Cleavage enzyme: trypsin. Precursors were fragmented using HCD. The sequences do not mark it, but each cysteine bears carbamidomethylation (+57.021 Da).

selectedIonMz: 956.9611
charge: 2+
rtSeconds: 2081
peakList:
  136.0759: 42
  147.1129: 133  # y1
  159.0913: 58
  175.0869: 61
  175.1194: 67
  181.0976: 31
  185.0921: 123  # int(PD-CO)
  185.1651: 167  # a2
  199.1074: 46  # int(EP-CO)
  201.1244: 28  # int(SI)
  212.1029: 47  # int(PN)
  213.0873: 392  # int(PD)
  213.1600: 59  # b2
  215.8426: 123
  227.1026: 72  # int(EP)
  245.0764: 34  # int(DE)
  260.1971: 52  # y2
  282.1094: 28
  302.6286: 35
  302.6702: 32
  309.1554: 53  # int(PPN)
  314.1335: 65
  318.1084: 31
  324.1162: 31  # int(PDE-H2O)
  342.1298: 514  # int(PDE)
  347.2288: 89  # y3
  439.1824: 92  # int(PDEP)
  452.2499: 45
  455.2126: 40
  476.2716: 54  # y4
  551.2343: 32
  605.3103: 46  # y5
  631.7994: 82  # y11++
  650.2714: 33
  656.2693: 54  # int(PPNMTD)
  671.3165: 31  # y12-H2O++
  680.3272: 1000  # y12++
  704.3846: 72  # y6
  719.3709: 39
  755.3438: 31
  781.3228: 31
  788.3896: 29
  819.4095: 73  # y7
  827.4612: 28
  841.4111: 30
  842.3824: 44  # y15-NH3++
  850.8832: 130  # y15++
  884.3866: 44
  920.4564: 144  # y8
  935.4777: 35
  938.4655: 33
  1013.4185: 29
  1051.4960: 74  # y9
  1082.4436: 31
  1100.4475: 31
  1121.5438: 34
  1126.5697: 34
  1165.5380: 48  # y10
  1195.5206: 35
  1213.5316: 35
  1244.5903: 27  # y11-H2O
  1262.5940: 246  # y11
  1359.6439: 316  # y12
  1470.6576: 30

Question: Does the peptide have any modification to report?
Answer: No reportable modification.

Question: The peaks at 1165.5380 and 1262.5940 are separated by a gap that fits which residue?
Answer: With a residue mass of 97.0528, proline (P) matches the gap of 97.0560.

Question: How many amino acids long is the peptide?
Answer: Residues: 17.

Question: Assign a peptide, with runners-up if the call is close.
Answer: IVPDEPPNMTDVEESIK - 99%

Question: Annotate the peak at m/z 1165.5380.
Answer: Ion y10 is the peak at m/z 1165.5380: the last 10 residues (NMTDVEESIK), charge 1+.

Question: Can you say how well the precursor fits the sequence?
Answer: m/z (calc) = 956.9641; error = -3.1 ppm.

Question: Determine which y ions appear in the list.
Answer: y1, y2, y3, y4, y5, y6, y7, y8, y9, y10, y11, y12 and y15.